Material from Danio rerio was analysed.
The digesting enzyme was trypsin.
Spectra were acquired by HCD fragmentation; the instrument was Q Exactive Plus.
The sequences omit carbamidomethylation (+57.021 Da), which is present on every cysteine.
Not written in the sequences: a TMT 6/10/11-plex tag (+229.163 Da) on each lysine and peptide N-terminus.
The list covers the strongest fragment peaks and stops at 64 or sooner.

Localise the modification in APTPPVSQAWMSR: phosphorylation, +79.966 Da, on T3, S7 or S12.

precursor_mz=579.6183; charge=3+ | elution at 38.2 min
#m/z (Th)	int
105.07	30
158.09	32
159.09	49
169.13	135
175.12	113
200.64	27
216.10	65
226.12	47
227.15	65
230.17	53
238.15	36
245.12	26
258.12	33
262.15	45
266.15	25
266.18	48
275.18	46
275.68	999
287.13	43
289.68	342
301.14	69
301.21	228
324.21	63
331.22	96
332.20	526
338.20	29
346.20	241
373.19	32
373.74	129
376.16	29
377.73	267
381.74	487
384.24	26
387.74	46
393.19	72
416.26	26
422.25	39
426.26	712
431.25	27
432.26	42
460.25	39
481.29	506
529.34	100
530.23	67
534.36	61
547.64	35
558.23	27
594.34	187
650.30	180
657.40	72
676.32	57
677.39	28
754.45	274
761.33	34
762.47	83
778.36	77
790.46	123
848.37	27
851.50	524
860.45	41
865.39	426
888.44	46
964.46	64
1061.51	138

The peptide is APT(+79.97)PPVSQAWMSR, with the modification on T3. T3 accounts for y7 at 865.39, y8 at 964.46 and y9 at 1061.51, which S7 cannot do. Ion(s) y5 at 650.30, y7 at 865.39 and y9 at 1061.51: match for T3, no match for S12.

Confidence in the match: confident
Fragment matches:
y1-17	158.09
immonium W	159.09
y1	175.12
cleaved tag	230.17
y2-17	245.12
y2	262.15
SQA internal	287.13
b1	301.21
y3-17	376.16
y3	393.19
b3-98	481.29
y5	650.30
b4	676.32
y6-17	761.33
y6	778.36
y7-17	848.37
y7	865.39
y8	964.46
y9	1061.51